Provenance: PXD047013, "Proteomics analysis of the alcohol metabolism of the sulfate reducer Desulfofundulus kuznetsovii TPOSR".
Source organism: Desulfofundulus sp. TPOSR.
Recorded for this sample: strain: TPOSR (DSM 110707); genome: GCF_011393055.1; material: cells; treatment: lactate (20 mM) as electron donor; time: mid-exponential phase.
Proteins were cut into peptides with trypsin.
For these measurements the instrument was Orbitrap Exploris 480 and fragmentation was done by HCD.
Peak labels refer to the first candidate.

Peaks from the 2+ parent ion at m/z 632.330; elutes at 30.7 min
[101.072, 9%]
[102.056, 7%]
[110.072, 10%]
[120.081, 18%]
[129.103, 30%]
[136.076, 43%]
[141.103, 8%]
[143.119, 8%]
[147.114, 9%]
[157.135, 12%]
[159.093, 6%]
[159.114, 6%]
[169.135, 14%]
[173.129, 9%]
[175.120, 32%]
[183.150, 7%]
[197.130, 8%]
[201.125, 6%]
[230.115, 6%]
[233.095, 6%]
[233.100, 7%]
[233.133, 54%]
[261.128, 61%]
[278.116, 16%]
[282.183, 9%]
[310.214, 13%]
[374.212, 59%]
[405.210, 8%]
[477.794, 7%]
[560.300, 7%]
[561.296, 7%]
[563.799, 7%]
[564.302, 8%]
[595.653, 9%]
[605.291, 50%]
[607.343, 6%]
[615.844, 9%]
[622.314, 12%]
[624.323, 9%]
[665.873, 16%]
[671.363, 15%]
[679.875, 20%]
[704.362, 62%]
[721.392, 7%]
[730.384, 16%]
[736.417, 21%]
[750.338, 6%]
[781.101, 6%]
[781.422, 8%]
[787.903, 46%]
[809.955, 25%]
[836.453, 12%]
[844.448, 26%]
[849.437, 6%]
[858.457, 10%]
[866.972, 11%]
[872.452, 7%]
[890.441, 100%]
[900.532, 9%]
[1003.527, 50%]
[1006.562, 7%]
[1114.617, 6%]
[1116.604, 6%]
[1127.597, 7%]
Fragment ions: 175.120 y1, 405.210 y3, 605.291 y5, 704.362 y6, 890.441 y7, 1003.527 y8, 1116.604 y9, 261.128 b2, 374.212 b3, 197.130 b2-CH4SO, 310.214 b3-CH4SO, 233.133 a2, 102.056 immonium E, 159.093 immonium W
Proposed sequence: M[Oxidation]LLWVAETER [high, 90%]
Mods: oxidation on M1; Elemental formula: C56H90N14O17S; Monoisotopic mass: 1262.6329 Da; Bond coverage: 7 of 9; Neutral mass: 1262.645 Da; Order not shown by the fragments: A6-E7, T8-E9